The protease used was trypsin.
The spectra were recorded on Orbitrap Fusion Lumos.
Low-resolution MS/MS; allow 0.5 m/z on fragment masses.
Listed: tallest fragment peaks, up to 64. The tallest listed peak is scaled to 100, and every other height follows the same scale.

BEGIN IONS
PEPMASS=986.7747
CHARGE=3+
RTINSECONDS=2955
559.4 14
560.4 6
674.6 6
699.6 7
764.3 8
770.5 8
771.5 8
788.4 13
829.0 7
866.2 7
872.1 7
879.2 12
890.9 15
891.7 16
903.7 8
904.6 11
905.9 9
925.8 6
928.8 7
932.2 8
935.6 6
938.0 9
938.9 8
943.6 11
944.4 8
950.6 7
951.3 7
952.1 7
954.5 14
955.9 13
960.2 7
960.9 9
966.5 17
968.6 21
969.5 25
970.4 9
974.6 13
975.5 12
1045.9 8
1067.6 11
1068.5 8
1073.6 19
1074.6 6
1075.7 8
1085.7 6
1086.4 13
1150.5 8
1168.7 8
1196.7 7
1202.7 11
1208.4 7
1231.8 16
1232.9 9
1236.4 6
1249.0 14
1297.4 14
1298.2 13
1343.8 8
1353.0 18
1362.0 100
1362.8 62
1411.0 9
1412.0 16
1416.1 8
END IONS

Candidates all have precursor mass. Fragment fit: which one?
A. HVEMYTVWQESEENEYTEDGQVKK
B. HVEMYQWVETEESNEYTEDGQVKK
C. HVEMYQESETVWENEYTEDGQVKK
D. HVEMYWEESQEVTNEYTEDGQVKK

B, that is, HVEMYQWVETEESNEYTEDGQVKK. Number of matched b and y ions: 9 for A, 18 for B, 11 for C and 11 for D.

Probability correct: 99%
Fragment ions: y5 = 559.4, y5 iso1 = 560.4, y6 = 674.6, y12 2+ = 699.6, y13 2+ = 764.3, b6 = 788.4, y15 2+ = 879.2, y8 = 904.6, y16 2+ = 943.6, b7 = 974.6, y9 = 1067.6, y9 iso1 = 1068.5, b8 = 1073.6, b8 iso1 = 1074.6, y18 2+ = 1086.4, y10 = 1196.7, b9 = 1202.7, y20 2+ = 1231.8, y21 2+ = 1297.4, y22 2+ = 1362.0